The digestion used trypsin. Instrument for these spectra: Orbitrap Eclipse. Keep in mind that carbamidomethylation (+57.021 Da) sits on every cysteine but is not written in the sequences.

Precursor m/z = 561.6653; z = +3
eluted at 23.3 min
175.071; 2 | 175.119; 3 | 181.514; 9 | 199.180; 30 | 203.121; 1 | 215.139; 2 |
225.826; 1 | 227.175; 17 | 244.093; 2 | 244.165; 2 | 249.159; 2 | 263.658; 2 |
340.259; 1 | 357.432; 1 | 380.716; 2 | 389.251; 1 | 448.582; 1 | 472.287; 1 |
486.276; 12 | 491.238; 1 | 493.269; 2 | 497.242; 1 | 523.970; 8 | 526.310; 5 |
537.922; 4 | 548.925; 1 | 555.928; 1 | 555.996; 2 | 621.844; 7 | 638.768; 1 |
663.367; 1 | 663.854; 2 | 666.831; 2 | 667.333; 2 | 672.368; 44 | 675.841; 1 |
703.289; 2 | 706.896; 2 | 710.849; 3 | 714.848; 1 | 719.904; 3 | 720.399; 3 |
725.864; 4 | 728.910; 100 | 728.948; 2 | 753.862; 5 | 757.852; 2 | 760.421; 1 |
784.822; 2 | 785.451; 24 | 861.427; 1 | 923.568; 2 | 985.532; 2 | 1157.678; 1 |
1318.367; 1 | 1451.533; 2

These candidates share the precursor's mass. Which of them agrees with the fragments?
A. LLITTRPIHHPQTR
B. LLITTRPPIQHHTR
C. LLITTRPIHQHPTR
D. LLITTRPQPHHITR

D fits best. In terms of matched b and y ions, the counts are 9 for A, 9 for B, 9 for C and 17 for D.

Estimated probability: 0.99
Peak identities: 175.12 -> y1 | 199.18 -> a2 | 215.14 -> int. IT | 227.18 -> b2 | 263.66 -> y4^2+ | 340.26 -> b3 | 380.72 -> y6^2+ | 389.25 -> y3 | 448.58 -> y11^3+ | 472.29 -> int. ITTR | 486.28 -> y12^3+ | 493.27 -> y8^2+ | 523.97 -> y13^3+ | 526.31 -> y4 | 621.84 -> y10^2+ | 663.37 -> y5 | 663.85 -> y11-NH3^2+ | 672.37 -> y11^2+ | 719.90 -> y12-H2O^2+ | 720.40 -> y12-NH3^2+ | 728.91 -> y12^2+ | 760.42 -> y6 | 785.45 -> y13^2+ | 923.57 -> b8 | 985.53 -> y8 | 1157.68 -> b10